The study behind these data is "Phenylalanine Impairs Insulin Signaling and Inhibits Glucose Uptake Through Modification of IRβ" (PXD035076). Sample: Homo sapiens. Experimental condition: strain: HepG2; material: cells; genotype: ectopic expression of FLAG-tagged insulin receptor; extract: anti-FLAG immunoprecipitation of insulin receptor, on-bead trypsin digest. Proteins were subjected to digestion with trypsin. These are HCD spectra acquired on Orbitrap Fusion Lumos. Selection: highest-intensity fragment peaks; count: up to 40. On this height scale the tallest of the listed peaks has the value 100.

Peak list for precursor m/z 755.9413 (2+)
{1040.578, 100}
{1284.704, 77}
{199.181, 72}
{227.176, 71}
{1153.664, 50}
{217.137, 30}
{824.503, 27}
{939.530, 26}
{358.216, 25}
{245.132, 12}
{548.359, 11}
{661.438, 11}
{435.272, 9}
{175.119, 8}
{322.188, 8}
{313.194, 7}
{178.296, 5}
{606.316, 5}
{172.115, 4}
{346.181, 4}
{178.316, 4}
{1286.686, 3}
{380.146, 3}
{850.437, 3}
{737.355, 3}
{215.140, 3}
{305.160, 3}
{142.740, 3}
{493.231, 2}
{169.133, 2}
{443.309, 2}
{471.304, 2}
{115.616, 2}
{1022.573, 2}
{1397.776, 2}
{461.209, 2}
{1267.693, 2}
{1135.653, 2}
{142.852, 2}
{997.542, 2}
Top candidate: LIMITDYLLLFR (very strong)
Formula: C73H119N15O17S
Mass error: +3.4 ppm
Intensity explained: 93%
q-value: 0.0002
Protein match: Insulin receptor (INSR, P06213)
Residues: 81-92
Protein's organism: Homo sapiens
Measured neutral mass: 1509.868 Da
Residues the ladder does not order: none
Peak assignments:
y1: 175.119
a2: 199.181
int. IT: 215.140
int. IM-CO: 217.137
b2: 227.176
int. IM: 245.132
y2-NH3: 305.160
y2: 322.188
int. MIT: 346.181
b3: 358.216
int. TDY: 380.146
y3: 435.272
a4: 443.309
int. MITD: 461.209
b4: 471.304
int. ITDY: 493.231
y4: 548.359
y5: 661.438
y6: 824.503
b7: 850.437
y7: 939.530
y8-H2O: 1022.573
y8: 1040.578
y9-H2O: 1135.653
y9: 1153.664
y10: 1284.704
y11: 1397.776